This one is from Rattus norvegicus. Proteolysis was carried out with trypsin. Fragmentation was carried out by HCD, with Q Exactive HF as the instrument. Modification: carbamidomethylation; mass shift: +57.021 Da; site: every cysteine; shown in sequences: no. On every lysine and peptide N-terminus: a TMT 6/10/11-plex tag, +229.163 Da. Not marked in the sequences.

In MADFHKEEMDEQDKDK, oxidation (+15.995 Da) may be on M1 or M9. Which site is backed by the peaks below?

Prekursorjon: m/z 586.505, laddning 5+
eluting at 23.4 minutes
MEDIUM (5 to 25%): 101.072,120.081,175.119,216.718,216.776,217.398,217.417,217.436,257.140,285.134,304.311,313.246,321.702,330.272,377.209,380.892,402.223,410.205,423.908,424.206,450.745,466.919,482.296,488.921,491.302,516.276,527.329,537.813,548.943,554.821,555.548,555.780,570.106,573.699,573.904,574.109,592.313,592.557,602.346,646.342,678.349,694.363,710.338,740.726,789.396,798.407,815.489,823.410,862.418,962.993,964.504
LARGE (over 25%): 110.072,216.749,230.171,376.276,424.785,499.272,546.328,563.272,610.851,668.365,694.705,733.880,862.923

On the basis of b3 at 563.272, y11+++ at 694.705 and y8++ at 733.880, the site that fits is M1, not M9. M(+15.99)ADFHKEEMDEQDKDK, modified at M1.

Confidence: 0.99
Assigned peaks:
101.07  imm. Q
110.07  imm. H
120.08  imm. F
230.17  intact tag
257.14  int(FH-CO)
285.13  int(FH)
376.28  y1
377.21  b1
402.22  b6+++
424.21  b5++
424.79  y3++
482.30  y4++
491.30  y2
499.27  b3-CH4SO
537.81  y5-NH3++
546.33  y5++
563.27  b3
602.35  y6-NH3++
610.85  y6++
646.34  b4-CH4SO
668.37  y7++
694.71  y11+++
710.34  b4
733.88  y8++
789.40  y9-H2O++
798.41  y9++
862.92  y10++